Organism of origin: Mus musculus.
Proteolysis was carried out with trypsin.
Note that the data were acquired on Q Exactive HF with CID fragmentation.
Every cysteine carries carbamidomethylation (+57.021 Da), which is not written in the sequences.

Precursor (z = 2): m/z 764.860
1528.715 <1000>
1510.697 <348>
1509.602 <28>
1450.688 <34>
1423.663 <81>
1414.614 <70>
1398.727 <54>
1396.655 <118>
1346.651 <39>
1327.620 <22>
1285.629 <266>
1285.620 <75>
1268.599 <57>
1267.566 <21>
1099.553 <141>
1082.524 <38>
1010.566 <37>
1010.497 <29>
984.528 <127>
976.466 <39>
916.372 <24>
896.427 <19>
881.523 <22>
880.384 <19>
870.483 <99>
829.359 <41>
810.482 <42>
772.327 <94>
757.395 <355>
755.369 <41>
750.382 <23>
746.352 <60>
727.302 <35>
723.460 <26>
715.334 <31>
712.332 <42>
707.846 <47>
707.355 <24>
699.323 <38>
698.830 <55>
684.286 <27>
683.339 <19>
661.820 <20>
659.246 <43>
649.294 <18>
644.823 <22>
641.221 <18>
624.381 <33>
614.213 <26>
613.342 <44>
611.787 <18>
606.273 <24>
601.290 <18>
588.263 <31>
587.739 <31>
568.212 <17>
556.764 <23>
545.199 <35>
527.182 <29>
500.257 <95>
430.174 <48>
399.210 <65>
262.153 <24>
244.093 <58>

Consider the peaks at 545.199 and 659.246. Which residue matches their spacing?
It works out to 114.047, which fits asparagine (N) (residue mass 114.043).

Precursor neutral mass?
Result 1527.705 Da; calc: (m/z − 1.00728) × 2.

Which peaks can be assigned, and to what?
262.15 (y2 +SR); 399.21 (y3 +H); 500.26 (y4 +T); 613.34 (y5 +L); 757.40 (y7 +GS); 870.48 (y8 +L); 984.53 (y9 +N); 1099.55 (y10 +D); 1285.63 (y11 +W); 707.36 (y12^2 +Q); 244.09 (b2 +DQ); 430.17 (b3 +W); 545.20 (b4 +D); 659.25 (b5 +N); 772.33 (b6 +L); 829.36 (b7 +G); 916.37 (b8 +S); 1267.57 (b11 +LTH); 683.34 (y6-17); 1082.52 (y10-17); 1268.60 (y11-17); 1396.66 (y12-17); 698.83 (y12-17^2); 527.18 (b4-18); 641.22 (b5-18); 1528.72 (prec)

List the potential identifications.
DQWDNLGSLTHSR, 0.99

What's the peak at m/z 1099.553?
That peak, m/z 1099.553, is y10: the last 10 residues (DNLGSLTHSR), charge 1+.

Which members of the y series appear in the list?
y2, y3, y4, y5, y7, y8, y9, y10, y11 and y12.

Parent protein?
Alpha-actinin-4 (Actn4, P57780), residues 501 to 513.

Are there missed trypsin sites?
No missed sites.